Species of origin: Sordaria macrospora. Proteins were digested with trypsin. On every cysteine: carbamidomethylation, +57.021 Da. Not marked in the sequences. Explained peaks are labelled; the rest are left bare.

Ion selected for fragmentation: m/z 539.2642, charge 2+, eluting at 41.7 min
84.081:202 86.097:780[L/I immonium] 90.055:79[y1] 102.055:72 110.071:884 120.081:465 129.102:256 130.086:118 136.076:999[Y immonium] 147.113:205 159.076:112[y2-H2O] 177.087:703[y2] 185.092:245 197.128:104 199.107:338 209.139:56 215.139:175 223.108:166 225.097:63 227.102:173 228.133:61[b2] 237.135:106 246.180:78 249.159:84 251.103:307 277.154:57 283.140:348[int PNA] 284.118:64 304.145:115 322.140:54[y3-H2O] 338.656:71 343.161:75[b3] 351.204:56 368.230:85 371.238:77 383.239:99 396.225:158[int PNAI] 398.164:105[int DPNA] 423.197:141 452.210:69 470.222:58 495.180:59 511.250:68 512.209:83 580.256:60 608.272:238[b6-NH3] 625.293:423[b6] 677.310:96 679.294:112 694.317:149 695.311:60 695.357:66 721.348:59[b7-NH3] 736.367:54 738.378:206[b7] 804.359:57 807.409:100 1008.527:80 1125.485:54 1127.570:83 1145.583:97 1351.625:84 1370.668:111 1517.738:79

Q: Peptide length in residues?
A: A total of 10 residues.

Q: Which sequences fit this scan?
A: INDPNAIYSA
Reliability: 99%

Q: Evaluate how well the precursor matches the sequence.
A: Error 0.0 ppm vs. calculated m/z 539.2642.

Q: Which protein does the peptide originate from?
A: Uncharacterized protein (SMACR_07603, A0A8S8ZY62), residues 90 to 99.